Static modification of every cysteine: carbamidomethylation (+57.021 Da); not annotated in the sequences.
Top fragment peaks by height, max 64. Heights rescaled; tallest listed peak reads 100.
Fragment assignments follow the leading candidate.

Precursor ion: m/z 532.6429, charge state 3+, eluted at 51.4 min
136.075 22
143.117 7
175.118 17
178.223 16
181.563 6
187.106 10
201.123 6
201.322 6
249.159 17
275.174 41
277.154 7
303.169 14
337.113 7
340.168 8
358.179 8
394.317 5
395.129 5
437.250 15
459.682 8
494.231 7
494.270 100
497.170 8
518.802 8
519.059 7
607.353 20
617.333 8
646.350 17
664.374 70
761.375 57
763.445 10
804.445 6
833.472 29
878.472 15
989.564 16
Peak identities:
175.118,y1
437.250,y3
494.270,y4
607.353,y5
664.374,y6
763.445,y7
878.472,y8
277.154,b2
833.472,b7
989.564,b9
249.159,a2
136.075,immonium Y
Likeliest peptide: YLKTLVDVGLGYVR
Confidence: 0.99
Competing matches: none
Mods: none | Calculated monoisotopic mass: 1594.9083 Da | Error: -0.9 ppm | Bond coverage: 8 of 13 | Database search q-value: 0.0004 | Protein match: UvrABC system protein A (uvrA, A0QYW4) | Residues: 819-832 | Measured neutral mass: 1594.907 Da

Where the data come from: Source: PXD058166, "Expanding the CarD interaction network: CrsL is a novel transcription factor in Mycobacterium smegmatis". The biological material was derived from Mycolicibacterium smegmatis. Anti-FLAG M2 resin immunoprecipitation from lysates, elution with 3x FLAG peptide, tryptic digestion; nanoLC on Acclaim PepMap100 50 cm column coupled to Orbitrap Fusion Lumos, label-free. Sample conditions: material: cells; genotype: CarD-FLAG; treatment: anhydrotetracycline induction; dose: 1 ng/mL anhydrotetracycline; time: exponential phase (6 h); medium: Middlebrook 7H9 with 0.2% glycerol and 0.05% Tween 80; extract: anti-FLAG immunoprecipitation eluate. Protein digestion was performed with trypsin. Precursors were fragmented using HCD; instrument: Orbitrap Fusion Lumos.